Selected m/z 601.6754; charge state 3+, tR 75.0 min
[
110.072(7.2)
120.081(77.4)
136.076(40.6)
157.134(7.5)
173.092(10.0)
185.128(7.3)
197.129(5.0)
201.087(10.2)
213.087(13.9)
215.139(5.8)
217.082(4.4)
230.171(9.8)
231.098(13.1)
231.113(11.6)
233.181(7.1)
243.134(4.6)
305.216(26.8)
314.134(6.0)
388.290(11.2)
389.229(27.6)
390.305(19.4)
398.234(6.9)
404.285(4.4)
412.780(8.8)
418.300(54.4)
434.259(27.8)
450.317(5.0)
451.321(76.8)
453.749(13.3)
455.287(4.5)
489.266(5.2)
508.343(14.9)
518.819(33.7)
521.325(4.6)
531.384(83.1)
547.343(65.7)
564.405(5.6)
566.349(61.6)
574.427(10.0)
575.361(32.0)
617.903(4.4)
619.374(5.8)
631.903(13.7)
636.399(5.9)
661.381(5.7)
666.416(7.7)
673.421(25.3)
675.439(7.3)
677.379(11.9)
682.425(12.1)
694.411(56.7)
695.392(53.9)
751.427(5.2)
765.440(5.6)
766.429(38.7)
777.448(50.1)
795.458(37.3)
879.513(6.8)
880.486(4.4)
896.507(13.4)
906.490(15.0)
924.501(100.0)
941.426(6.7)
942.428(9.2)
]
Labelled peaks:
  451.32 y1
  566.35 y2
  695.39 y3
  766.43 y4
  879.51 y5
  434.26 b1
  547.34 b2
  694.41 b3
  795.46 b4
  924.50 b5
  677.38 y3-H2O
  777.45 b4-H2O
  906.49 b5-H2O
  666.42 a3
  896.51 a5
  157.13 internal LA-CO
  173.09 internal AE-CO
  185.13 internal LA
  201.09 internal AE
  213.09 internal TE-H2O
  215.14 internal EL-CO
  231.10 internal TE
  243.13 internal EL
  120.08 imm. F
  305.22 whole tag
Possible identities:
#1 [TMTpro]-ELFTELAEDK[TMTpro] [99%]
Theoretical neutral mass: 1801.9959 Da; Mass error: +4.7 ppm; Matched intensity: 59%; Bonds covered: 9 of 9; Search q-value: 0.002; Cleavage: one end was not made by the enzyme

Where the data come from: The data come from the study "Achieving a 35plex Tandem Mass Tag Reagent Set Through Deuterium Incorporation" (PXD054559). Taxon: Homo sapiens. enzyme=trypsin. Fragmented using HCD.